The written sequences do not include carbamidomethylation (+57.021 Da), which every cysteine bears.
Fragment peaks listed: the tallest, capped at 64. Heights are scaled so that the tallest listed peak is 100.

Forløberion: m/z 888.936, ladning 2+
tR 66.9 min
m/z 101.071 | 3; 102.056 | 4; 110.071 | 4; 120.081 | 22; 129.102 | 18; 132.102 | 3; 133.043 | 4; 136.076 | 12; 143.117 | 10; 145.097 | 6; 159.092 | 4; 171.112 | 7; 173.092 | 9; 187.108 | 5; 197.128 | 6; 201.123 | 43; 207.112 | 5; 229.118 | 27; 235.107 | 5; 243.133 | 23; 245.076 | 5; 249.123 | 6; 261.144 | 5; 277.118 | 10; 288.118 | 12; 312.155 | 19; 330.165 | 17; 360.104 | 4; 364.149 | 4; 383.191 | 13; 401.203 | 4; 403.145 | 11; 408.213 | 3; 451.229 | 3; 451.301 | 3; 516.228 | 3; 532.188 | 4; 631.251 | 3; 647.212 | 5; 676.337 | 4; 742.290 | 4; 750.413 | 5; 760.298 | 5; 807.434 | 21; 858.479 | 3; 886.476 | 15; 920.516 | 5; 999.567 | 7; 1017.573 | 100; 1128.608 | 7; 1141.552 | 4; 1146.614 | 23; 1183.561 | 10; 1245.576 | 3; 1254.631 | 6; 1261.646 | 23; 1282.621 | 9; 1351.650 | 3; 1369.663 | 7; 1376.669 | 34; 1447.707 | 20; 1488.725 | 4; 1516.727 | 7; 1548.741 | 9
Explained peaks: 132.102: y1 +L, 261.144: y2 +E, 408.213: y3 +F, 750.413: y6 +RVS, 807.434: y7 +G, 920.516: y8 +L, 1017.573: y9 +P, 1146.614: y10 +E, 1261.646: y11 +D, 1376.669: y12 +D, 1447.707: y13 +A, 1548.741: y14 +T, 229.118: b2 +DI, 330.165: b3 +T, 401.203: b4 +A, 516.228: b5 +D, 631.251: b6 +D, 760.298: b7 +E, 1183.561: b11, 1282.621: b12 +V, 1369.663: b13 +S, 1516.727: b14 +F, 243.133: y2-H2O, 999.567: y9-H2O, 1128.608: y10-H2O, 312.155: b3-H2O, 383.191: b4-H2O, 742.290: b7-H2O, 1351.650: b13-H2O, 201.123: a2, 1254.631: a12, 1488.725: a14, 143.117: LG-CO internal, 145.097: TA-CO internal, 171.112: LG internal, 173.092: TA internal, 187.108: VS internal, 207.112: SF-CO internal, 235.107: SF internal, 245.076: DE internal, 249.123: FE-CO internal, 277.118: FE internal, 288.118: TAD internal, 360.104: DDE internal, 364.149: SFE internal, 403.145: TADD internal, 102.056: immonium E, 120.081: immonium F
Putative IDs: {"DITADDEPLGRVSFEL": "99%"}
Modifications: none | Elemental formula: C77H121N19O29 | Calculated mass: 1775.8578 Da | Explained intensity: 86% | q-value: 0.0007 | Species: Mus musculus | Neutral mass: 1775.857 Da | Order taken from the database: D1-I2

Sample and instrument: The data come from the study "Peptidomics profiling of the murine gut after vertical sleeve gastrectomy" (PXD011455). The sample comes from Mus musculus. Experimental condition: extract: 80% acetonitrile supernatant, HLB solid phase extraction, reduced and alkylated peptides. Peptides analyzed as is, no protease digest. The data come from Q Exactive.